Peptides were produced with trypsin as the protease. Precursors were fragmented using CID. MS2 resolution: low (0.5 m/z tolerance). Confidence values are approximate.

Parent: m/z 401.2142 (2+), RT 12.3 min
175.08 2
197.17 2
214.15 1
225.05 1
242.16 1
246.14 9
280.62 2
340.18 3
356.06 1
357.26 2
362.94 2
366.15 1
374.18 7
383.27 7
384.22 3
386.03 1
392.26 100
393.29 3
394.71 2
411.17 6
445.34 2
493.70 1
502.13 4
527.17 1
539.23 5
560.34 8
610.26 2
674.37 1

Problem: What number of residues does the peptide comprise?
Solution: It contains 7 residues.

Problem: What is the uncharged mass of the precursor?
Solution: Take the m/z, subtract 1.00728, multiply what remains by 2, and you get 800.414 Da.

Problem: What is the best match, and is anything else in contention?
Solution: QIDAQAR - very high, 99%

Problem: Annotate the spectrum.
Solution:
ion	m/z
y1	175.08
y2	246.14
b3-NH3	340.18
y3	374.18
precursor-H2O 2+	392.26
b4-NH3	411.17
y4	445.34
b5-NH3	539.23
y5	560.34
b6-NH3	610.26

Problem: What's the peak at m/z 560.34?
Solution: m/z 560.34 is assigned as y5, that is, the last 5 residues (DAQAR), charge 1+.